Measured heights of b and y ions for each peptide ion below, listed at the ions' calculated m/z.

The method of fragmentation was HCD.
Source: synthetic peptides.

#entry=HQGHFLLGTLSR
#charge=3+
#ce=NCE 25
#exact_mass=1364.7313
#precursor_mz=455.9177
533.30 1.000 "y5"
304.14 0.890 "b5²⁺"
646.39 0.890 "y6"
360.68 0.830 "b6²⁺"
460.21 0.480 "b4"
607.27 0.280 "b5"
417.22 0.240 "b7²⁺"
759.47 0.190 "y7"
476.28 0.140 "y4"
720.36 0.140 "b6"
230.61 0.110 "b4²⁺"
375.24 0.070 "y3"
445.74 0.070 "b8²⁺"
614.84 0.050 "y11²⁺"
266.12 0.040 "b2"
906.54 0.040 "y8"
175.12 0.030 "y1"
262.15 0.030 "y2"
550.81 0.030 "y10²⁺"
323.15 0.020 "b3"
323.70 0.020 "y6²⁺"
453.77 0.020 "y8²⁺"
522.30 0.020 "y9²⁺"
496.26 0.010 "b9²⁺"
$$$$

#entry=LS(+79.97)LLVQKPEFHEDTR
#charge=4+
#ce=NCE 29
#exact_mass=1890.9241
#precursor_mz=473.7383
276.17 1.000 "y2"
693.34 0.770 "y11²⁺"
515.73 0.720 "y8²⁺"
1030.46 0.710 "y8"
579.78 0.520 "y9²⁺"
500.26 0.350 "y12³⁺"
749.89 0.350 "y12²⁺"
643.81 0.320 "y10²⁺"
520.24 0.290 "y4"
402.69 0.220 "y6²⁺"
462.57 0.200 "y11³⁺"
657.30 0.190 "y5"
329.15 0.170 "y5²⁺"
391.19 0.130 "y3"
804.36 0.120 "y6"
281.09 0.100 "b2"
175.12 0.090 "y1"
394.17 0.090 "b3"
537.95 0.060 "y13³⁺"
344.16 0.050 "y8³⁺"
501.25 0.050 "b12³⁺"
933.41 0.050 "y7"
1158.55 0.050 "y9"
467.21 0.030 "y7²⁺"
507.26 0.030 "b4"
$$$$

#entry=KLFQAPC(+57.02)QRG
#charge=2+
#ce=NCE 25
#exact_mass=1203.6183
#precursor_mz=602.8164
963.45 1.000 "y8"
617.28 0.840 "y5"
688.32 0.580 "y6"
1076.53 0.500 "y9"
816.38 0.430 "y7"
588.35 0.320 "b5"
242.19 0.200 "b2"
389.25 0.140 "b3"
482.23 0.110 "y8²⁺"
565.30 0.100 "b9²⁺"
538.77 0.080 "y9²⁺"
517.31 0.040 "b4"
$$$$

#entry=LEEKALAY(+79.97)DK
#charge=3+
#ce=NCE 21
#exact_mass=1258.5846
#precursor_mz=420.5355
573.76 1.000 "y9²⁺"
509.24 0.630 "y8²⁺"
576.21 0.490 "y4"
243.13 0.250 "b2"
505.17 0.230 "y3"
760.33 0.210 "y6"
689.29 0.160 "y5"
444.71 0.110 "y7²⁺"
571.31 0.110 "b5"
147.11 0.060 "y1"
288.61 0.060 "y4²⁺"
262.14 0.050 "y2"
342.70 0.050 "b6²⁺"
345.15 0.050 "y5²⁺"
684.39 0.040 "b6"
286.16 0.020 "b5²⁺"
378.22 0.020 "b7²⁺"
557.25 0.020 "b9²⁺"
888.42 0.020 "y7"
755.43 0.010 "b7"
$$$$

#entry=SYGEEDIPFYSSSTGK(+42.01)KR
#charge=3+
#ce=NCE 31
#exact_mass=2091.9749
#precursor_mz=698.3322
650.34 1.000 "y11²⁺"
1299.67 0.500 "y11"
892.48 0.220 "y8"
921.95 0.220 "y16²⁺"
251.10 0.150 "b2"
1055.55 0.150 "y9"
706.88 0.120 "y12²⁺"
764.39 0.090 "y13²⁺"
805.45 0.090 "y7"
828.92 0.090 "y14²⁺"
308.12 0.080 "b3"
528.28 0.080 "y9²⁺"
1202.62 0.060 "y10"
175.12 0.040 "y1"
601.81 0.040 "y10²⁺"
631.39 0.040 "y5"
530.34 0.030 "y4"
446.75 0.020 "y8²⁺"
437.17 0.010 "b4"
$$$$

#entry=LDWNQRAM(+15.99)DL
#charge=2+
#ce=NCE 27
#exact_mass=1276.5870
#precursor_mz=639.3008
863.40 1.000 "y7"
525.25 0.690 "y8²⁺"
1049.48 0.630 "y8"
749.36 0.490 "y6"
1164.51 0.490 "y9"
229.12 0.450 "b2"
621.30 0.410 "y5"
573.75 0.380 "b9²⁺"
247.13 0.300 "y2"
1031.47 0.250 "b8"
813.40 0.230 "b6"
884.44 0.230 "b7"
516.24 0.220 "b8²⁺"
394.16 0.190 "y3"
415.20 0.130 "b3"
529.24 0.110 "b4"
465.20 0.100 "y4"
1146.50 0.100 "b9"
132.10 0.090 "y1"
657.30 0.080 "b5"
442.72 0.060 "b7²⁺"
375.18 0.020 "y6²⁺"
$$$$